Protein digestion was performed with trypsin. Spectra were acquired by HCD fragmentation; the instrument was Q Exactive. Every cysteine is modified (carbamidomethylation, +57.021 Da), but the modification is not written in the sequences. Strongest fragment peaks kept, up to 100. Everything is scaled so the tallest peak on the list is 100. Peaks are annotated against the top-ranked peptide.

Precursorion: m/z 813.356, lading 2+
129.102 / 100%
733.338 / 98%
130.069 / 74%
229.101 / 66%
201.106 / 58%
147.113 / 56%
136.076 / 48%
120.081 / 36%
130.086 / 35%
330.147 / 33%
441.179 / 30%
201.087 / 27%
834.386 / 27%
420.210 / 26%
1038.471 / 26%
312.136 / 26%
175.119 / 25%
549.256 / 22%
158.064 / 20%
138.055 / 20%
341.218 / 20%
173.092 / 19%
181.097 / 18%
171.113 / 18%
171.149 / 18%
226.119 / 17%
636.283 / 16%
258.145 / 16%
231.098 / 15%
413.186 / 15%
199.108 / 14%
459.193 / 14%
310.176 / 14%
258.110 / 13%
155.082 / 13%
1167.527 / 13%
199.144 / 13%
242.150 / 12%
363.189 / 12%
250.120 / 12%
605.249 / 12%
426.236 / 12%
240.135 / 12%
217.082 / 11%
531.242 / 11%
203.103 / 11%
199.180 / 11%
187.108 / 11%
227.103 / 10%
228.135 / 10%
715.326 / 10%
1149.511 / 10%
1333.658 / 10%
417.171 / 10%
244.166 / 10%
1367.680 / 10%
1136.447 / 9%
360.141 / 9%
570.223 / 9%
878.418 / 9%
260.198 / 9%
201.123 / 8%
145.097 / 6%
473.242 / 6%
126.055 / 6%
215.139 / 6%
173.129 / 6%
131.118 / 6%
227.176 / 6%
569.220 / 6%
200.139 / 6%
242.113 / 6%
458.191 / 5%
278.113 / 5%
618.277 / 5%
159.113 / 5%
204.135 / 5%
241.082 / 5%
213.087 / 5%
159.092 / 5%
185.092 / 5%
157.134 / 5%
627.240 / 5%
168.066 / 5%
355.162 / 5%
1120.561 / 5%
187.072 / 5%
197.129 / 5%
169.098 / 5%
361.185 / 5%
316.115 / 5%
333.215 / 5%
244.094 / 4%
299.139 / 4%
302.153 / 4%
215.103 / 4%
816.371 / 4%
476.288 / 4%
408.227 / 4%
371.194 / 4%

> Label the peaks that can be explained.
147.113 y1 +K; 363.189 y3 +SE; 420.210 y4 +G; 549.256 y5 +E; 636.283 y6 +S; 733.338 y7 +P; 834.386 y8 +T; 1038.471 y10 +GF; 1167.527 y11 +E; 158.064 b1 +(+26)-M; 229.101 b2 +A; 330.147 b3 +T; 459.193 b4 +E; 129.102 y1-H2O; 130.086 y1-NH3; 258.145 y2-H2O; 531.242 y5-H2O; 618.277 y6-H2O; 715.326 y7-H2O; 816.371 y8-H2O; 1149.511 y11-H2O; 312.136 b3-H2O; 441.179 b4-H2O; 570.223 b5-H2O; 627.240 b6-H2O; 130.069 a1; 201.106 a2; 302.153 a3; 145.097 int. AT-CO; 155.082 int. AT-H2O; 171.113 int. TP-CO; 173.092 int. AT; 181.097 int. TP-H2O; 185.092 int. PS; 187.072 int. EG; 199.108 int. TP; 203.103 int. TE-CO; 213.087 int. TE-H2O; 217.082 int. SE; 231.098 int. TE; 316.115 int. EEG; 360.141 int. TEE; 458.191 int. PSEGS; 120.081 imm(F)

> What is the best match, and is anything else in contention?
(+26)-MATEEGFTPSEGSEK - 90%

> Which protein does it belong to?
Flagellar filament outer layer protein (flaA, Q73M00), residues 332 to 346.

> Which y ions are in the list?
y1, y3, y4, y5, y6, y7, y8, y10 and y11.

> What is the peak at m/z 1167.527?
The peak at m/z 1167.527 is assigned to y11, which represents the last 11 residues (EGFTPSEGSEK), charge 1+.